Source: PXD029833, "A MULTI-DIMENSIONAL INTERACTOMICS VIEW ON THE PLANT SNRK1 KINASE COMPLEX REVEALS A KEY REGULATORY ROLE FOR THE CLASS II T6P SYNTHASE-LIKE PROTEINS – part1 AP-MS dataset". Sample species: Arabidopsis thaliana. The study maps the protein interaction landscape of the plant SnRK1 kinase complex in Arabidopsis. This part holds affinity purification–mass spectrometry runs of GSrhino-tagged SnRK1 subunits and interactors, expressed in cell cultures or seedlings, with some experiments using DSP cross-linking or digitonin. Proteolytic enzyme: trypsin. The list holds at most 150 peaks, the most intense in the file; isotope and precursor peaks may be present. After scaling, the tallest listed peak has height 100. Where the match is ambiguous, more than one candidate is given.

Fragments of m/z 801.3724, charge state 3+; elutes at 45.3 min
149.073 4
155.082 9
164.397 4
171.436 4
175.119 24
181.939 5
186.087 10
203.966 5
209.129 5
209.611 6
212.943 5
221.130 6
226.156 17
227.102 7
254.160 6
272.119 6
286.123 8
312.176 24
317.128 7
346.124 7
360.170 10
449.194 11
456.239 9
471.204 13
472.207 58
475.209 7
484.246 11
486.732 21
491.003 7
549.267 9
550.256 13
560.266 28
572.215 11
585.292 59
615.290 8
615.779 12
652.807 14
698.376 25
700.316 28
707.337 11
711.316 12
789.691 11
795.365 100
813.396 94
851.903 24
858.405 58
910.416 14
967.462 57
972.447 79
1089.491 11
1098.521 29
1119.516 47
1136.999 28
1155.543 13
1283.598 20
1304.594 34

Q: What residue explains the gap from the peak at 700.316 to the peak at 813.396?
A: The observed gap, 113.080, agrees with the residue mass of leucine or isoleucine (L/I), 113.084.

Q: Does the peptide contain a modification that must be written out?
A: Yes. Present: carbamidomethylation on C15 and carbamidomethylation on C18.

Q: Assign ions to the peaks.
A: 155.082: internal PG, 175.119: y1+, 186.087: internal GQ, 209.129: b2-NH3+, 226.156: b2+, 227.102: internal PE, 286.123: internal PGM, 312.176: y2+, 317.128: internal MGQ, 346.124: internal TED, 456.239: b4+, 471.204: internal PGMGQ, 472.207: y3+, 484.246: b9++, 486.732: y7++, 560.266: y8++, 585.292: b5+, 615.779: y9-NH3++, 652.807: y10++, 698.376: y5+, 700.316: b6+, 795.365: y13++, 813.396: b7+, 851.903: y14++, 858.405: y6+, 967.462: b9+, 972.447: y7+, 1098.521: b10+, 1119.516: y8+, 1155.543: b11+, 1283.598: b12+, 1304.594: y10+

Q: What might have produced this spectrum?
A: KPETEDLPGMGQFNC[Carbamidomethyl]LLC[Carbamidomethyl]HR
Reliability: secure, 99%
Other possibilities: -

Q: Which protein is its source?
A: Expressed protein (At2g36930, Q9SJL4), residues 126 to 145 (shared; other genes: 3).

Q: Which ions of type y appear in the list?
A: y1, y2, y3, y5, y6, y7, y8, y10, y13 and y14.

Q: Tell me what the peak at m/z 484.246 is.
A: The ion at m/z 484.246 is b9++, corresponding to the first 9 residues (KPETEDLPG), charge 2+.